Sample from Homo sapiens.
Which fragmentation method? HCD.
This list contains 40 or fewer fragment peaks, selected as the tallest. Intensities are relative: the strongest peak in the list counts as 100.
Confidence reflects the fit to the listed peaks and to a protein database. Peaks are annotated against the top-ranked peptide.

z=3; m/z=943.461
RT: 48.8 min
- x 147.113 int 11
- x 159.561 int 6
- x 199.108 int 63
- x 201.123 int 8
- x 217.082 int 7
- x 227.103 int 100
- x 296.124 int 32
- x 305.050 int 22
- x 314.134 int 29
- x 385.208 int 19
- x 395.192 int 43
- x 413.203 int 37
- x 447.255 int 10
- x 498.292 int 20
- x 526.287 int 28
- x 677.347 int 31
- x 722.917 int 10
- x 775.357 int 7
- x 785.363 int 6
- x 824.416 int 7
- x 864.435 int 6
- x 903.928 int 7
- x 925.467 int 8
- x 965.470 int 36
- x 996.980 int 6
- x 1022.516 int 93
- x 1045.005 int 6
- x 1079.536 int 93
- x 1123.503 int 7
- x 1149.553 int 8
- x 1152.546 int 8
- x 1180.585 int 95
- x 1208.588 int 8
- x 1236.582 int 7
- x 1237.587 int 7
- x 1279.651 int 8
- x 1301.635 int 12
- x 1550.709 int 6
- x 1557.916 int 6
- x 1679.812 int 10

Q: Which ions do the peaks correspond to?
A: 147.11 y1 +K, 447.26 y4 +NSV, 677.35 y6 +TE, 824.42 y7 +F, 925.47 y8 +T, 1022.52 y9 +P, 1079.54 y10 +G, 1180.59 y11 +T, 1279.65 y12 +V, 1679.81 y16, 1208.59 y23²⁺, 1301.64 y25²⁺ +SV, 227.10 b2 +PE, 314.13 b3 +S, 413.20 b4 +V, 526.29 b5 +I, 965.47 b9, 1149.55 b11 +PS, 775.36 b15²⁺, 903.93 b18²⁺ +VTG, 296.12 b3-H2O, 395.19 b4-H2O, 199.11 a2, 385.21 a4, 498.29 a5, 201.12 int(IS), 217.08 int(ES)

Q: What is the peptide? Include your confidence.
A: PESVISQSHPSPSSEVTGPTFTENSVK [99%]

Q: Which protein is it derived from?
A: Zinc finger and BTB domain-containing protein 25 (ZBTB25, P24278), residues 210 to 236.